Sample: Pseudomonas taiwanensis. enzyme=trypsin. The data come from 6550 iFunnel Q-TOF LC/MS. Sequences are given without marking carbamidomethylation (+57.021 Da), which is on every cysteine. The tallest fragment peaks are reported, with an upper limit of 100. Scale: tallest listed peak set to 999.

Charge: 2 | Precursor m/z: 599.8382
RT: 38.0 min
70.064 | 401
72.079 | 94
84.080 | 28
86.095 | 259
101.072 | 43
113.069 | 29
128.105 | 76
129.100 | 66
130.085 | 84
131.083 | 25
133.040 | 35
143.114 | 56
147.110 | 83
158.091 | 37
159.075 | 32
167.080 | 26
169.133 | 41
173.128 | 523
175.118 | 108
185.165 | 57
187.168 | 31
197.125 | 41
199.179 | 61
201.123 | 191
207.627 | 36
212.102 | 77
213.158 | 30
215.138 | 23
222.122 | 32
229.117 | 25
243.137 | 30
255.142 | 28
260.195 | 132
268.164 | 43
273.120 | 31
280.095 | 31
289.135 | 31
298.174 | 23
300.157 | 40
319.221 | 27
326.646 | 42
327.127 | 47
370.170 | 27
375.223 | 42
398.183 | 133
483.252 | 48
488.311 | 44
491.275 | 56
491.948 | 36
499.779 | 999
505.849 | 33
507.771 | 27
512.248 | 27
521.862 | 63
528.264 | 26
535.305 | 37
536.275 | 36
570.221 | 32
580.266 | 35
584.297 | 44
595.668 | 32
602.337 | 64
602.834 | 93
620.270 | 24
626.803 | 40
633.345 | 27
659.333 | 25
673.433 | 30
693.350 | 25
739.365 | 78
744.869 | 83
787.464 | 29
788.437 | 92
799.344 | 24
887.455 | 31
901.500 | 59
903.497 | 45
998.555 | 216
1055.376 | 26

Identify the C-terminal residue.
Lysine, i.e. K.

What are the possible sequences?
* SLPNDALIDIK (confident)

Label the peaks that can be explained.
147.110 [y1]; 260.195 [y2]; 375.223 [y3]; 488.311 [y4]; 787.464 [y7]; 901.500 [y8]; 998.555 [y9]; 499.779 [y9^2+]; 201.123 [b2]; 298.174 [b3]; 130.085 [y1-NH3]; 491.275 [y9-NH3^2+]; 580.266 [b6-H2O]; 693.350 [b7-H2O]; 173.128 [a2]; 212.102 [int PN]; 229.117 [int ID]; 300.157 [int DAL]; 70.064 [immonium P]; 84.080 [immonium K-NH3]; 86.095 [immonium L/I]

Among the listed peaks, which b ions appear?
b2 and b3.